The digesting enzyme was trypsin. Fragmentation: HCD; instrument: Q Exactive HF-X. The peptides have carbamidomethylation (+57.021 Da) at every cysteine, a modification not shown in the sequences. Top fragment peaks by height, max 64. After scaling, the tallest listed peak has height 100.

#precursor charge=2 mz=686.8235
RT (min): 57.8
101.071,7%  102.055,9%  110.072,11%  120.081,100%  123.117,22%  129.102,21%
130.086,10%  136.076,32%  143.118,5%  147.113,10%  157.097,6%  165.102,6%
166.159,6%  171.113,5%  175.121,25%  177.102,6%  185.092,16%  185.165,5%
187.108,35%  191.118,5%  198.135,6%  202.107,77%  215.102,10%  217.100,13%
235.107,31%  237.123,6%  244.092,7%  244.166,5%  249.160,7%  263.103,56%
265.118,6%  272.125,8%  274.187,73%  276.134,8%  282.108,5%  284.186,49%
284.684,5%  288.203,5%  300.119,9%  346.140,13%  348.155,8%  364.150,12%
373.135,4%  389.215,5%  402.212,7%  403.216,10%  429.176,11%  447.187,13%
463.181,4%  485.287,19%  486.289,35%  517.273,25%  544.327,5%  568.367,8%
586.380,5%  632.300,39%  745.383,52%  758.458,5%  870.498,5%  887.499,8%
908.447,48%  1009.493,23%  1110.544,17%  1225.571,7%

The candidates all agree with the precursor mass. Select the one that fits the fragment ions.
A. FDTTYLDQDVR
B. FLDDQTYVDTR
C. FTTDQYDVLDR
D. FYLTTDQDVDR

FDTTYLDQDVR, candidate A. b and y ions matched: 12 for A, 2 for B, 3 for C and 4 for D.

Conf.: 0.99
Peak annotations: immonium Q = 101.071, immonium F = 120.081, immonium Y = 136.076, y1 = 175.121, DV-CO internal = 187.108, DV internal = 215.102, a2 = 235.107, TY-CO internal = 237.123, DQ internal = 244.092, b2 = 263.103, TY internal = 265.118, y2 = 274.187, b3-H2O = 346.140, b3 = 364.150, y3 = 389.215, b4-H2O = 447.187, y4 = 517.273, y5 = 632.300, y6 = 745.383, y7 = 908.447, y8 = 1009.493, y9 = 1110.544, y10 = 1225.571